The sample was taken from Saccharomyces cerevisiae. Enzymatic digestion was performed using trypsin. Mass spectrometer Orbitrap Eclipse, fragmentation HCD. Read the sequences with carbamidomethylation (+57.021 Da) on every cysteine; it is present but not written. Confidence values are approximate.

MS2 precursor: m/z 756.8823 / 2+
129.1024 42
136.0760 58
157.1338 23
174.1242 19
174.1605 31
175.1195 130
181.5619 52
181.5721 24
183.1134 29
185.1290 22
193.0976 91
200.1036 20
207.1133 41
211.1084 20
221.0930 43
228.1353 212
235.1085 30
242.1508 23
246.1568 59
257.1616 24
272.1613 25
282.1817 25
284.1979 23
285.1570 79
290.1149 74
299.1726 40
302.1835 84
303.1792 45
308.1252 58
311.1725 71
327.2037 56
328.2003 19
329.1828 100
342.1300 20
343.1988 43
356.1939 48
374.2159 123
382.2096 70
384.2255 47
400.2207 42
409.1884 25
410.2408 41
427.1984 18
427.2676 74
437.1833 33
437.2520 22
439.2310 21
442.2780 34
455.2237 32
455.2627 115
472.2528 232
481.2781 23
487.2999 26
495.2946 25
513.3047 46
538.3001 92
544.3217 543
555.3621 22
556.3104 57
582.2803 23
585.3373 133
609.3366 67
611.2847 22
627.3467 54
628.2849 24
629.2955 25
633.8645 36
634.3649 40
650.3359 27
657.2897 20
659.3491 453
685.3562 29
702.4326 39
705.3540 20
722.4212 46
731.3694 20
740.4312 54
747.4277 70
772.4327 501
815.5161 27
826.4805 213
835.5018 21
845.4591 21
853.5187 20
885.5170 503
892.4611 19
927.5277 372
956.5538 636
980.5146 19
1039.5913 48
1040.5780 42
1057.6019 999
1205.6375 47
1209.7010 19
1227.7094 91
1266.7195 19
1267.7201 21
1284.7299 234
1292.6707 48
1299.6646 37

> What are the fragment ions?
175.1195	y1
246.1568	y2
472.2528	y4
585.3373	y5
826.4805	y7
927.5277	y8
1205.6375	y10
1292.6707	y11
221.0930	b2
308.1252	b3
455.2237	y4-NH3
455.2627	y8-H2O²⁺
290.1149	b3-H2O
437.1833	b4-H2O
193.0976	a2
136.0760	Y immonium

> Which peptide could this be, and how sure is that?
GYSFMTAK(ac)LPEAR (prob. 99%)

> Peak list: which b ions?
b2 and b3.

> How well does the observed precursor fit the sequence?
A theoretical m/z of 756.8794 puts the error at +3.8 ppm.